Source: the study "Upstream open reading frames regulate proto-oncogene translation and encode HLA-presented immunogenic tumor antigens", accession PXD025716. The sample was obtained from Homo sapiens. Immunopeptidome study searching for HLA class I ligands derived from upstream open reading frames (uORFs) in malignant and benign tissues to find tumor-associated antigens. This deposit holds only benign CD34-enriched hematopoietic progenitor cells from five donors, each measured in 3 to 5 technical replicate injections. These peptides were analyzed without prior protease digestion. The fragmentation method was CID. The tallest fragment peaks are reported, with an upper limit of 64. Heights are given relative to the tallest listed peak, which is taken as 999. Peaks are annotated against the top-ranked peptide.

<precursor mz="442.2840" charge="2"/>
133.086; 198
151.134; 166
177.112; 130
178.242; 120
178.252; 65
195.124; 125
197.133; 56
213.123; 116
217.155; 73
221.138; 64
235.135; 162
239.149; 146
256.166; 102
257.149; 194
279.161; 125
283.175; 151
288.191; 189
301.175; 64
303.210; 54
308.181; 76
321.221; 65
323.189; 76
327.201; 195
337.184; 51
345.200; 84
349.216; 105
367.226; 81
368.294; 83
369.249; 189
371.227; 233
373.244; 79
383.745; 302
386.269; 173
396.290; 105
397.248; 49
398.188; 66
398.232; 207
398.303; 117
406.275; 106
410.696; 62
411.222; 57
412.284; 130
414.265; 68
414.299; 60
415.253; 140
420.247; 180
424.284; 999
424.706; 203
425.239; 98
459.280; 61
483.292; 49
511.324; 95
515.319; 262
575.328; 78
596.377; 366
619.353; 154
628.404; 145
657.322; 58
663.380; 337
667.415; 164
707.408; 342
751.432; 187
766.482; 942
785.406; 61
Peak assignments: 217.16 y2 +VV, 288.19 y3 +A, 515.32 y6 +GGI, 628.40 y7 +L, 256.17 b3 +ALA, 369.25 b4 +L, 483.29 b6 +GG, 596.38 b7 +I, 667.42 b8 +A, 766.48 b9 +V
Ranking:
1. ALALGGIAVV (0.99)
PTMs: none; Formula: C41H74N10O11; Explained intensity: 25%; Backbone bonds with an ion: 6 of 9; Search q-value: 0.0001; Protein's organism: Homo sapiens; Observed mass: 882.553 Da; Order not fixed by the main ion series: A1-A3